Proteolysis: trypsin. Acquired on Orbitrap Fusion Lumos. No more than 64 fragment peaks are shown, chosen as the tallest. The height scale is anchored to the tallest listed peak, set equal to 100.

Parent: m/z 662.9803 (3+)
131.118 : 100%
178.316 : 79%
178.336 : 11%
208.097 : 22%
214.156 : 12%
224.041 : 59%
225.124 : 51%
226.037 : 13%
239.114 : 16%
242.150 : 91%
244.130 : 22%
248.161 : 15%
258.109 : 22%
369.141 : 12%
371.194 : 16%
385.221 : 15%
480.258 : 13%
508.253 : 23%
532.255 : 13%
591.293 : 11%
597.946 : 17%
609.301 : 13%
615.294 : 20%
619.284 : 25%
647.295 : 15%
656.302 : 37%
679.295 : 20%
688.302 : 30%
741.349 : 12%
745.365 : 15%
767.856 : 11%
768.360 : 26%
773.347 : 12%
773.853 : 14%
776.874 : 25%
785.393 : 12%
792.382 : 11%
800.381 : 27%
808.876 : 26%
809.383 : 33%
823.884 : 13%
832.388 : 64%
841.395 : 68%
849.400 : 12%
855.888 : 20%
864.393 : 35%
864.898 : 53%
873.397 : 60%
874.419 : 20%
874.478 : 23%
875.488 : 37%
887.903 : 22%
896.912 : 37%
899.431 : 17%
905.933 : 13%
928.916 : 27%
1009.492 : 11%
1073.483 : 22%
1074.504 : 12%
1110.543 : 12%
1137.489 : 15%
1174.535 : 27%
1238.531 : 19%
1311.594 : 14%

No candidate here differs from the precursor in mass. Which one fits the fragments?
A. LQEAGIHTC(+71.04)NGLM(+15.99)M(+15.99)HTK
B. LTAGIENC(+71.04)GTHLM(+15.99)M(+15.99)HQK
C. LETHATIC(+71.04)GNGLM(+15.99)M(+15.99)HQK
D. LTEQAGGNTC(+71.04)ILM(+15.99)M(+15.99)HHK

A
How many b and y ions does each candidate match? 14 for A, 1 for B, 0 for C and 0 for D.

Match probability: 0.99
Explained peaks: 214.156 a2 | 225.124 b2-17 | 242.150 b2 | 248.161 y2 | 258.109 internal EAG | 371.194 b3 | 385.221 y3 | 532.255 y4 | 615.294 y5-64 | 656.302 y11-64^2 | 679.295 y5 | 688.302 y11^2 | 773.347 y13^2 | 773.853 y13^2 M+1 | 776.874 y14-64^2 | 792.382 y6 | 808.876 y14^2 | 809.383 y14^2 M+1 | 841.395 y15-64^2 | 849.400 y7 | 864.393 y15-18^2 | 864.898 y15-18^2 M+1 | 873.397 y15^2 | 928.916 y16-17^2 | 1073.483 y9-64 | 1137.489 y9 | 1174.535 y10-64 | 1238.531 y10 | 1311.594 y11-64